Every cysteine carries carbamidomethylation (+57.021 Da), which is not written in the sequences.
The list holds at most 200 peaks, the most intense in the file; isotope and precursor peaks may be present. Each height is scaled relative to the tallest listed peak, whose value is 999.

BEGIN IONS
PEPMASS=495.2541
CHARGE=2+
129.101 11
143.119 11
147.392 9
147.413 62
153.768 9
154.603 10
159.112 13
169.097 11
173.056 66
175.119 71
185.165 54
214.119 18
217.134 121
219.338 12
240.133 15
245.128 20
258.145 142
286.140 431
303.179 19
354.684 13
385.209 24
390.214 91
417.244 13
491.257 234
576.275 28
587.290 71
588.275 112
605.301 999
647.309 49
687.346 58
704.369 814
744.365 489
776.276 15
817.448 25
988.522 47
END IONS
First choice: DGLVNTSQR
Confidence in the match: 99%
Elemental formula: C39H68N14O16 | Matched intensity: 76% | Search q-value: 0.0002 | Protein: Ubiquinone biosynthesis O-methyltransferase, mitochondrial (LOC113497927, A0A7E5VZ26) | Position in protein: 82-90 | Organism: Trichoplusia ni
Matched peaks: y5 605.301; y6 704.369; b3 286.140; y4 491.257; a3 258.145; y5-NH3 588.275; y3 390.214; y5-H2O 587.290; y1 175.119; b2 173.056; y6-NH3 687.346; y7 817.448; b4 385.209; y2 303.179; internal VN 214.119

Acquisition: Species in the dataset: Spodoptera frugiperda and Trichoplusia ni. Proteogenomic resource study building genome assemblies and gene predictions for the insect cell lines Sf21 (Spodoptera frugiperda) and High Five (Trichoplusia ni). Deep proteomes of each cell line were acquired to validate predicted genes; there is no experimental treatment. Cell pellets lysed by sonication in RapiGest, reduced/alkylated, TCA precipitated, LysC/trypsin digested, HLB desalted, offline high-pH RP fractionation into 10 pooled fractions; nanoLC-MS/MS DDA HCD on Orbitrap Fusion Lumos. Sample details: strain: High Five; material: cells; extract: tryptic peptides, high pH reversed-phase prefractionated; method: MaxQuant Andromeda peak list, HCD FTMS. Protein cleavage by trypsin. Where isotope peaks gave a fragment's charge, it was converted to its singly charged m/z.